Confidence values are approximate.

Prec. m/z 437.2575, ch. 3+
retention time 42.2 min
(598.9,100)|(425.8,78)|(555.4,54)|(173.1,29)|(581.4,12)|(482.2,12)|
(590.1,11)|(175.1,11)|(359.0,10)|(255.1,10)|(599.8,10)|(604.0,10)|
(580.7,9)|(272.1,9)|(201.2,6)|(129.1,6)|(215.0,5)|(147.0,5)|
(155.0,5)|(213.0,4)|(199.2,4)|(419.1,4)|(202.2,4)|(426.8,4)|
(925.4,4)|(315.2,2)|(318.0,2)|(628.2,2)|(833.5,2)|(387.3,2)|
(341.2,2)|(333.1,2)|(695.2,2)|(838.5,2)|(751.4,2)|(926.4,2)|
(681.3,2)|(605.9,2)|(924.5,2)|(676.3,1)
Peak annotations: a2 = 173.1, y1 = 175.1, b2 = 201.2, y2-17 = 255.1, y2 = 272.1, y7^2 = 425.8, y4 = 482.2, y10^2 = 555.4, y5 = 581.4, y11-18^2 or y11-17^2 = 590.1, y11^2 = 598.9, y7-17 = 833.5, b9 = 925.4, b9 M+1 = 926.4
Ranking:
1. LSSGDLRVPIPR: confident
Formula: C57H100N18O17; Precursor mass error: -0.5 ppm; Matched intensity: 76%; Protein match: Pleckstrin homology-like domain family B member 1 (Phldb1, Q6PDH0); Protein's organism: Mus musculus

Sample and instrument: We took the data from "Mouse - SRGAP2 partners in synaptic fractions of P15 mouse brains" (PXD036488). The sample was prepared from Mus musculus. The sample: strain: Swiss; material: brain synaptic membrane fraction; time: postnatal day 15; extract: co-immunoprecipitation, on-bead tryptic digest. Digested with trypsin. Instrument = Orbitrap Fusion; fragmentation = HCD. Fragment tolerance: 0.5 m/z.